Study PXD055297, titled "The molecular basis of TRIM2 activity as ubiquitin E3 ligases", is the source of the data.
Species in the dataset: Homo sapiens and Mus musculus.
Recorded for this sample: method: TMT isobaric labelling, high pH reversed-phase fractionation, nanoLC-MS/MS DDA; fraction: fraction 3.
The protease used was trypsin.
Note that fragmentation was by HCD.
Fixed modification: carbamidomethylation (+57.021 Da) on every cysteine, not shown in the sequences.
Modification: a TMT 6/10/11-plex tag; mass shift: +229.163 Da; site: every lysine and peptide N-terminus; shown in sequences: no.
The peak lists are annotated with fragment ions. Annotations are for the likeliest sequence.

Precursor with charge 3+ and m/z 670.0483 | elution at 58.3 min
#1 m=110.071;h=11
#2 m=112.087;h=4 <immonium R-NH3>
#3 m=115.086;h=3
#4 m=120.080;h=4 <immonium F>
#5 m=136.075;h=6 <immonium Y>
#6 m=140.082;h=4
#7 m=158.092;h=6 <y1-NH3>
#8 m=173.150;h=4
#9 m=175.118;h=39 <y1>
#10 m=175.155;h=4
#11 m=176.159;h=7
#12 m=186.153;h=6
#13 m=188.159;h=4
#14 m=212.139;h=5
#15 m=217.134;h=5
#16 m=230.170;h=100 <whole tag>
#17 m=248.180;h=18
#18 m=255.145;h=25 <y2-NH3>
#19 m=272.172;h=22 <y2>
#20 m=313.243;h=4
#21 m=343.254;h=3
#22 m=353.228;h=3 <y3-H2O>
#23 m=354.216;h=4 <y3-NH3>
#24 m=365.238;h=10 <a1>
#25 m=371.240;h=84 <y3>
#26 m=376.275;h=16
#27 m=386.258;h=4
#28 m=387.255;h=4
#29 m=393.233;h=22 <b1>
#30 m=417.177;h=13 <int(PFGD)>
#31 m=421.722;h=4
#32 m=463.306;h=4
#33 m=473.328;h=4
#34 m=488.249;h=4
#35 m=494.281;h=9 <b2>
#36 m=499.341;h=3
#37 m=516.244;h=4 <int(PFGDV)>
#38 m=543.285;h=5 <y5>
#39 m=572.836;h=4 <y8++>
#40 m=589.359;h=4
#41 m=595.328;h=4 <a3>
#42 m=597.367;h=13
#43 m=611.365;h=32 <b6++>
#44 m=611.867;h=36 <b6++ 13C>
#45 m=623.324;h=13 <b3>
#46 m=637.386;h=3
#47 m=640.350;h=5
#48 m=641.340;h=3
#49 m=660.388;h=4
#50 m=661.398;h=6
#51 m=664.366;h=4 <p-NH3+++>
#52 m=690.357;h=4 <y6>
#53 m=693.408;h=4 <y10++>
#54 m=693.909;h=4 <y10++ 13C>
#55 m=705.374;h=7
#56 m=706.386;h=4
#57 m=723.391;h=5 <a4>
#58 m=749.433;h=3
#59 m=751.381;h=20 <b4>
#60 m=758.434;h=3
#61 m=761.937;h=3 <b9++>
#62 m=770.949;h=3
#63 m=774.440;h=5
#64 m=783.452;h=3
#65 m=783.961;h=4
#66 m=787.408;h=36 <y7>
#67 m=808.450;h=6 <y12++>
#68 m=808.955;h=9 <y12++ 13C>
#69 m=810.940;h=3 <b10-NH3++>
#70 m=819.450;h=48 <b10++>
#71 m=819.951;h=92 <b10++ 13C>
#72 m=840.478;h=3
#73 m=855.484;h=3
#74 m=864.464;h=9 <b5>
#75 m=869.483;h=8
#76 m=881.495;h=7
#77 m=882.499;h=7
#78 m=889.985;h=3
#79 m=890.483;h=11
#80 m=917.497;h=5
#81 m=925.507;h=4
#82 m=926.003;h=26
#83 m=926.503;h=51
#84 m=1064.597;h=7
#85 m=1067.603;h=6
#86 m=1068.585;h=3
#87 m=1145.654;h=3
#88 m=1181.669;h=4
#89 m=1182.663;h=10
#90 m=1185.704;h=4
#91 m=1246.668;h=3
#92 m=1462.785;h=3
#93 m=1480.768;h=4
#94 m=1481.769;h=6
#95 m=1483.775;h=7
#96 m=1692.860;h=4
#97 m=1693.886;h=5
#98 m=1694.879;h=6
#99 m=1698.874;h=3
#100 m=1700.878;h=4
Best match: YTEQLKPFGDVPR, probability 0.99
Modified residues: only the fixed ones; Calculated mass: 2007.1195 Da; Precursor error: +1.8 ppm; Matched intensity: 63%; Bond coverage: 12 of 12; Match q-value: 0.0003; Observed mass: 2007.123 Da; Order not fixed by the main ion series: none